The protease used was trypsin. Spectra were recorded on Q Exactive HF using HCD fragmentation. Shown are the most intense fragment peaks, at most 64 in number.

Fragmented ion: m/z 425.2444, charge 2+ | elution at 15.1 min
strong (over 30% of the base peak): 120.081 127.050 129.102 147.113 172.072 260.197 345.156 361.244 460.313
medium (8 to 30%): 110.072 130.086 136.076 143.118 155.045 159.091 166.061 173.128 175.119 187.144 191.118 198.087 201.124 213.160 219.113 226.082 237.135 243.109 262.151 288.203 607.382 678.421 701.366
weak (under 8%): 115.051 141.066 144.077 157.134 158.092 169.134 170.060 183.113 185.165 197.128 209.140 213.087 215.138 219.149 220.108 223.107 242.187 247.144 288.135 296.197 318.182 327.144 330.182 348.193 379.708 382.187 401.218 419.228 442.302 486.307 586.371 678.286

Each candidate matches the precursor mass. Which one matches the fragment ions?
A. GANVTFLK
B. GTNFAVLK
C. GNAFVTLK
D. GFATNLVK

It's C: GNAFVTLK. b and y ions matched in the spectrum: 4 for A, 2 for B, 8 for C and 1 for D.

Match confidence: 0.99
Interpreted peaks: 120.081: imm F | 129.102: y1-18 | 130.086: y1-17 | 144.077: a2 | 147.113: y1 | 155.045: b2-17 | 172.072: b2 | 173.128: VT-28 internal | 183.113: VT-18 internal | 187.144: TL-28 internal | 191.118: AF-28 internal | 197.128: TL-18 internal | 201.124: VT internal | 215.138: TL internal | 219.113: AF internal | 219.149: FV-28 internal | 226.082: b3-17 | 242.187: y2-18 | 243.109: b3 | 247.144: FV internal | 260.197: y2 | 318.182: AFV internal | 330.182: FVT-18 internal | 348.193: FVT internal | 361.244: y3 | 419.228: AFVT internal | 442.302: y4-18 | 460.313: y4 | 607.382: y5 | 678.421: y6